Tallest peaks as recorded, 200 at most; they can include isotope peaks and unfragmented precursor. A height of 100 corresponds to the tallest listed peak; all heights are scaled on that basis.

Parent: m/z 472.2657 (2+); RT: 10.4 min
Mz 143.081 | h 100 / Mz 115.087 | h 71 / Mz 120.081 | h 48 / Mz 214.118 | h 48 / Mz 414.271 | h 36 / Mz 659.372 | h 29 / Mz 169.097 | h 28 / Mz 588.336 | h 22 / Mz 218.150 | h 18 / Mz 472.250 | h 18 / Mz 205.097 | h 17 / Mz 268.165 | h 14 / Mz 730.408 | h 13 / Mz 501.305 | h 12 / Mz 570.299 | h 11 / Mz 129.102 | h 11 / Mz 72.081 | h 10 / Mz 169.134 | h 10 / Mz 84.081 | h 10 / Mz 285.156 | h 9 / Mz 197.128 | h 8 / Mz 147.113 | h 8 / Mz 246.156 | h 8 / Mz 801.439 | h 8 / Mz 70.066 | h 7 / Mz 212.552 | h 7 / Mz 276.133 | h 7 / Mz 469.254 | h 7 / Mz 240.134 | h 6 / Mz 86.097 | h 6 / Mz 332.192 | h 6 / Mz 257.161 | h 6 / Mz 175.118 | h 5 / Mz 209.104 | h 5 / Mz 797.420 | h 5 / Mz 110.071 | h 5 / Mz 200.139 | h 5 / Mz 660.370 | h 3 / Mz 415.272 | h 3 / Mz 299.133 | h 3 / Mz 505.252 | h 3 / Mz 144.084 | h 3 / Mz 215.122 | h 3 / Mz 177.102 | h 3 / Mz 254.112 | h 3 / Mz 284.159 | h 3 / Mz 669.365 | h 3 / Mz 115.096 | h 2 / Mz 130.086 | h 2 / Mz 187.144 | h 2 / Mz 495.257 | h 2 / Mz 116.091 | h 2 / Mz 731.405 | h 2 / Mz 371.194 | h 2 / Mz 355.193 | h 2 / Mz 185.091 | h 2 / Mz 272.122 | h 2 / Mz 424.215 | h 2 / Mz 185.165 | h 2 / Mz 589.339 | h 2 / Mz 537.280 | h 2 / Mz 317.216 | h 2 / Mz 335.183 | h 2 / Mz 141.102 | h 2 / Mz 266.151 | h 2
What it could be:
- AAAAASSPVAK: almost certain, 99%
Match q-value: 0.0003
Observed mass: 942.517 Da
Residues the ladder does not order: none
Labelled peaks: 147.113 (y1), 218.150 (y2), 317.216 (y3), 414.271 (y4), 501.305 (y5), 588.336 (y6), 659.372 (y7), 730.408 (y8), 801.439 (y9), 143.081 (b2), 214.118 (b3), 285.156 (b4), 797.420 (b10), 129.102 (y1-H2O), 130.086 (y1-NH3), 200.139 (y2-H2O), 115.087 (a2), 257.161 (a4), 169.134 (internal PV-CO), 185.091 (internal SP), 197.128 (internal PV), 254.112 (internal SSP-H2O), 266.151 (internal SPV-H2O), 268.165 (internal PVA), 272.122 (internal SSP), 284.159 (internal SPV), 371.194 (internal SSPV), 70.066 (imm P), 72.081 (imm V), 84.081 (imm K-NH3), 116.091 (a2 iso1), 144.084 (b2 iso1), 215.122 (b3 iso1), 415.272 (y4 iso1), 589.339 (y6 iso1), 660.370 (y7 iso1)

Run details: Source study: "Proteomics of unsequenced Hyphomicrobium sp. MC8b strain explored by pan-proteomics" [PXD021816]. Taxonomy: Hyphomicrobium sp. MC8b. Sample conditions: strain: MC8b; material: cells; medium: mineral minimal medium; time: exponential phase; genome: PRJEB40967. Proteins were proteolysed with trypsin. The instrument was Q Exactive HF.